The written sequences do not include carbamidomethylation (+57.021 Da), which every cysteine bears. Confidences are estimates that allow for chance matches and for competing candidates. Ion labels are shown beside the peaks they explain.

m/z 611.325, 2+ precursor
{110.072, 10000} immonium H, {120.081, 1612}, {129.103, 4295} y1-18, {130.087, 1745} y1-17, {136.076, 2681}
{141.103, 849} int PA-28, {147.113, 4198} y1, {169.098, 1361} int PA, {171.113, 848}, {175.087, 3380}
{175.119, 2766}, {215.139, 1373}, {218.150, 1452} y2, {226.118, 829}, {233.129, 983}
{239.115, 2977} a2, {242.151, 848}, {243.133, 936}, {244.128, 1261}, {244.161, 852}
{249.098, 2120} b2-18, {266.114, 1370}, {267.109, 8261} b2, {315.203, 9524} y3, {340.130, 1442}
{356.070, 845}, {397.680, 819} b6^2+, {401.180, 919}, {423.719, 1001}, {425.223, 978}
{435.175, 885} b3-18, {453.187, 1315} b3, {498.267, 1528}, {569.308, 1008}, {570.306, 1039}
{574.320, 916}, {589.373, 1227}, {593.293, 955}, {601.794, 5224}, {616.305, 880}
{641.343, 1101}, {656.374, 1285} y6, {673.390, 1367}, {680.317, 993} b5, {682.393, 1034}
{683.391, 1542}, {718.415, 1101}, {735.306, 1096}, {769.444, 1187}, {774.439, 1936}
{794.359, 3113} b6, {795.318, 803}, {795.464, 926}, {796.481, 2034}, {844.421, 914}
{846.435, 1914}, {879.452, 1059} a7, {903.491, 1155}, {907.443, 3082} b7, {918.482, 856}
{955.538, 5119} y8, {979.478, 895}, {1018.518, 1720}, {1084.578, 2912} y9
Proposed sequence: HEWLNNLPAK, 0.99
PTMs: none
Theoretical neutral mass: 1220.6302 Da
Intensity explained: 53%
Bond coverage: 9 of 9
Protein match: Myosin light chain kinase 3 (MYLK3, Q32MK0)
Location: 767-776
Measured neutral mass: 1220.635 Da
Order not shown by the fragments: none

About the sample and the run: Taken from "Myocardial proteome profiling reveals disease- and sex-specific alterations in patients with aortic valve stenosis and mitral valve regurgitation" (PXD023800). Sample origin: Homo sapiens. Sample details: run type: pooled QC; method: Q Exactive HF-X, label-free data-dependent acquisition, unfractionated. Proteolysis was carried out with trypsin. Acquired with HCD fragmentation.